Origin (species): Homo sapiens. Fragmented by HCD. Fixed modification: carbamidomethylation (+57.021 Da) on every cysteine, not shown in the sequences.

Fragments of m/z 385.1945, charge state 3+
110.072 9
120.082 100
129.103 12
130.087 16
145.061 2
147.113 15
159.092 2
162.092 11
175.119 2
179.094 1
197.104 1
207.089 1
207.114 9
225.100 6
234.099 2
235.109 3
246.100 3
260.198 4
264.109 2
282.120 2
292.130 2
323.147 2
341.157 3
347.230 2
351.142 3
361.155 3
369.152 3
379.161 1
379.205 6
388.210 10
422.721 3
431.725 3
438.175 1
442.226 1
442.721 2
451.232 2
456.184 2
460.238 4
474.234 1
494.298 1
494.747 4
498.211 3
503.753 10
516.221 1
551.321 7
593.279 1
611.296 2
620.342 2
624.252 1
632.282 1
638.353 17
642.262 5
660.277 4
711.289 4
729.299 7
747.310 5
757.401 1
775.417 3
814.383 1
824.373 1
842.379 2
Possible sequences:
  FSGSHSGFSIK: confident
Elemental formula: C52H76N14O16
Monoisotopic mass: 1152.5564 Da
Precursor error: +4.6 ppm
Protein match: Cathepsin O (CTSO, P43234)
Protein's organism: Homo sapiens
Precursor neutral mass: 1152.562 Da
Peak identities:
immonium H: 110.072
immonium F: 120.082
y1-H2O: 129.103
y1-NH3: 130.087
int. SG: 145.061
y1: 147.113
int. SH-CO: 197.104
int. SH-H2O: 207.089
a2: 207.114
int. SH: 225.100
b2: 235.109
y2: 260.198
int. GSH-H2O: 264.109
int. GSH: 282.120
b3: 292.130
y3: 347.230
b4-H2O: 361.155
int. SGSH: 369.152
b4: 379.161
y7-H2O++: 379.205
y7++: 388.210
y8-H2O++: 422.721
y8++: 431.725
y9-H2O++: 451.232
y9++: 460.238
y4: 494.298
y10-H2O++: 494.747
b5-H2O: 498.211
y10++: 503.753
b5: 516.221
y5: 551.321
y6-H2O: 620.342
a7: 632.282
y6: 638.353
b7-H2O: 642.262
b7: 660.277
y7-H2O: 757.401
y7: 775.417